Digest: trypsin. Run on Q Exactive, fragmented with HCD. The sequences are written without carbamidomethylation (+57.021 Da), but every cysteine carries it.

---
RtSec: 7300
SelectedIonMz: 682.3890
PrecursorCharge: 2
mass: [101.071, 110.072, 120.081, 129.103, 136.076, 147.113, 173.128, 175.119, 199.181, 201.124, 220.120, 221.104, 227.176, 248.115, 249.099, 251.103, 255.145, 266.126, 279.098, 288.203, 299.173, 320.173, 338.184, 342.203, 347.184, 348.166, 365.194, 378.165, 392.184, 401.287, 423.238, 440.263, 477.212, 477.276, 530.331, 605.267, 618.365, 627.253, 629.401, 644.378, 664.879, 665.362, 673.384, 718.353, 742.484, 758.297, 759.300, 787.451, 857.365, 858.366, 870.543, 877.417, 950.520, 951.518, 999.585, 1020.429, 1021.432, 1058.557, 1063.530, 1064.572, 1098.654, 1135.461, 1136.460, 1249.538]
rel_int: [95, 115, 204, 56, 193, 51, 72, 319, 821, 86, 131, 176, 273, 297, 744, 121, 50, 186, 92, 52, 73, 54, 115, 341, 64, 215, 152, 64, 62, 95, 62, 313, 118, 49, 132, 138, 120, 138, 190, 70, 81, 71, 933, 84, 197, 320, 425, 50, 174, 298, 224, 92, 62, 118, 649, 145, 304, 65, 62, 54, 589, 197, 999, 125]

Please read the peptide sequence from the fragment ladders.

For precursor m/z 682.3890 and charge 2+: neutral mass 1362.763 Da.

The y ladder begins at 19.018 (water plus a proton) and is read from the C-terminus:
y1 175.119: +156.101 = R
y2 288.203: +113.084 = L/I
y3 401.287: +113.084 = L/I
y4 530.331: +129.044 = E
y5 629.401: +99.070 = V
y6 742.484: +113.083 = L/I
y7 870.543: +128.059 = Q
y8 999.585: +129.042 = E
y9 1098.654: +99.069 = V
From the end of the y ladder to the whole peptide (MH+): 265.12 = possibly H + Q (order not shown)

b ions in order from the N-terminus, measured from a proton (1.007):
b2 266.126: +265.119 = possibly H + Q (order not shown)
b3 365.194: +99.068 = V

From these steps alone: [265.119]VEQLVELLR. Each L may be isoleucine.

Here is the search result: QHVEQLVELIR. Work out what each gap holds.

265.119 = QH (calculated 265.117)
The whole peptide comes to 1362.762 Da, against 1362.763 measured.

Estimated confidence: 99%
Assignments:
mz,ion
175.119,y1
288.203,y2
401.287,y3
530.331,y4
629.401,y5
742.484,y6
870.543,y7
999.585,y8
1098.654,y9
618.365,y10^2+
266.126,b2
365.194,b3
248.115,b2-H2O
249.099,b2-NH3
347.184,b3-H2O
348.166,b3-NH3
477.212,b4-NH3
605.267,b5-NH3
718.353,b6-NH3
1058.557,b9-H2O
101.071,a1
673.384,parent-H2O^2+
110.072,immonium H
Probable co-eluting peptide: LLDYVMCEYR/2 at m/z 681.32, with b2 227.176, y2 338.184, b3 342.203, y4 627.253, y5 758.297, y6 857.365, y7 1020.429, y8 1135.461